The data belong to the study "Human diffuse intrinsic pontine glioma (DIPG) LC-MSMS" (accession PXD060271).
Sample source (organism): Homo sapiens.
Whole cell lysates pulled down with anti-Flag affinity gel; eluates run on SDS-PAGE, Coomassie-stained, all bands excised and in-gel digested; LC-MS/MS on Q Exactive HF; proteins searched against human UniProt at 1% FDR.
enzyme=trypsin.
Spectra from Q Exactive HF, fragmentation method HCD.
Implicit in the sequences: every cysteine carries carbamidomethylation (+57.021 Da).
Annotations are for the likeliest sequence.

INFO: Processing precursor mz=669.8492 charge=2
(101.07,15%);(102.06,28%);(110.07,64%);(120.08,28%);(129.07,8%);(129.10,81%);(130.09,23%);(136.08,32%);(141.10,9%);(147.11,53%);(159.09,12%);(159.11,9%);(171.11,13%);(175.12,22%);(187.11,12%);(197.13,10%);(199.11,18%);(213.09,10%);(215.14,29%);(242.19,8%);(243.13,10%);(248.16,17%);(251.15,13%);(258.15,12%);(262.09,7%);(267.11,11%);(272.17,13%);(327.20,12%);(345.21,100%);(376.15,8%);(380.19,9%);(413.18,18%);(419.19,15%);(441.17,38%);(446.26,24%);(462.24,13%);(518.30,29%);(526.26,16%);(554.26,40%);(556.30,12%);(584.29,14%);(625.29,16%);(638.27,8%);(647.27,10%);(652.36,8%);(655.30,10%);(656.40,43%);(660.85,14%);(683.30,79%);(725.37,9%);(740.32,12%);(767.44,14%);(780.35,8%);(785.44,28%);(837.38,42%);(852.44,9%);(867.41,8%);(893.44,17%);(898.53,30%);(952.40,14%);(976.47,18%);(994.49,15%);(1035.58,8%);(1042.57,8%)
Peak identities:
m/z 147.11: y1 +K
m/z 248.16: y2 +T
m/z 345.21: y3 +P
m/z 446.26: y4 +T
m/z 656.40: y6 +PI
m/z 785.44: y7 +E
m/z 898.53: y8 +L
m/z 1035.58: y9 +H
m/z 518.30: y9 2+
m/z 441.17: b4
m/z 554.26: b5 +L
m/z 683.30: b6 +E
m/z 780.35: b7 +P
m/z 893.44: b8 +I
m/z 994.49: b9 +T
m/z 129.10: y1-H2O
m/z 130.09: y1-NH3
m/z 327.20: y3-H2O
m/z 767.44: y7-H2O
m/z 976.47: b9-H2O
m/z 413.18: a4
m/z 526.26: a5
m/z 655.30: a6
m/z 660.85: p-H2O 2+
m/z 171.11: TP-CO internal
m/z 197.13: IT-H2O internal
m/z 199.11: TP internal
m/z 215.14: IT internal
m/z 243.13: LE internal
m/z 251.15: HL internal
m/z 267.11: EH internal
m/z 380.19: EHL internal
m/z 102.06: immonium E
m/z 110.07: immonium H
Top hit: SSEHLEPITPTK, 99%
Mods: none | Calculated mass: 1337.6827 Da | Mass error: +0.9 ppm | Share of listed intensity explained: 70% | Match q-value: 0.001 | Neutral mass: 1337.684 Da | Specificity: one end was not made by the enzyme